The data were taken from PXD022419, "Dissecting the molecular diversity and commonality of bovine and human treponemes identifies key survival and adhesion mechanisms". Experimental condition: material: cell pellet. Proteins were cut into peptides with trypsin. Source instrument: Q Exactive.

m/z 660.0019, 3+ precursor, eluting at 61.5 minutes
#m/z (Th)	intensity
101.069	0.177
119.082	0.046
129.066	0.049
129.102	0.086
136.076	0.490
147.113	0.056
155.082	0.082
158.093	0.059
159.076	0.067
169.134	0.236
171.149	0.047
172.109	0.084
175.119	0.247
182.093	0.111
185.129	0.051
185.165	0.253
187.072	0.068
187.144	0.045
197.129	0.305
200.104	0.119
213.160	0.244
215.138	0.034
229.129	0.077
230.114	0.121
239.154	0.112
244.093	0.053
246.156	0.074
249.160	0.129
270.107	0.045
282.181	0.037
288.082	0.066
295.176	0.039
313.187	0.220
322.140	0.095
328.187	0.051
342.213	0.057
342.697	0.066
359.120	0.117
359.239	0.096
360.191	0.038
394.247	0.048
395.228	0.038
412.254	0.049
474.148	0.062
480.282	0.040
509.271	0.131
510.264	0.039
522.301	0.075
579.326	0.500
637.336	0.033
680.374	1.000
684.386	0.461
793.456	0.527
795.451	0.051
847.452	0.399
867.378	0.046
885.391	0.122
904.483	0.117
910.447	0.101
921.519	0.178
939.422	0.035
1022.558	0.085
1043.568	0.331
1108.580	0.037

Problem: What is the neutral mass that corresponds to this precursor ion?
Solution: Taking the proton mass 1.00728 off the m/z and then multiplying by 3 gives 1976.984 Da.

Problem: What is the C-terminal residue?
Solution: Arginine (R)

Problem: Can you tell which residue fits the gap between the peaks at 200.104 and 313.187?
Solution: The interval measures 113.083 and matches leucine or isoleucine (L/I), residue mass 113.084.

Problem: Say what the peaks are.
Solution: a1+ at 101.07, internal AG at 129.07, imm Y at 136.08, y1-NH3+ at 158.09, internal TG at 159.08, a2+ at 172.11, y1+ at 175.12, b2-H2O+ at 182.09, internal AL at 185.13, internal LV-CO at 185.17, internal DA at 187.07, internal IT-CO at 187.14, internal IT-H2O at 197.13, b2+ at 200.10, internal LV at 213.16, internal IT at 215.14, y2-NH3+ at 229.13, internal TQ at 230.11, internal DAG at 244.09, y2+ at 246.16, internal GDD at 288.08, b3-H2O+ at 295.18, b3+ at 313.19, internal TGY at 322.14, internal LVD at 328.19, y3-NH3+ at 342.21, internal DAGD at 359.12, y3+ at 359.24, b4-H2O+ at 394.25, b4-NH3+ at 395.23, b4+ at 412.25, b5-H2O+ at 509.27, b5-NH3+ at 510.26, y4+ at 522.30, y5+ at 579.33, b7-H2O+ at 637.34, y6+ at 680.37, y7+ at 793.46, b9-H2O+ at 867.38, b9+ at 885.39, y8-NH3+ at 904.48, y8+ at 921.52, b10-NH3+ at 939.42, y9+ at 1022.56

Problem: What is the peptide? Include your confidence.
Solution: QALVDAGDDATQITGYLAR
Match confidence: 0.99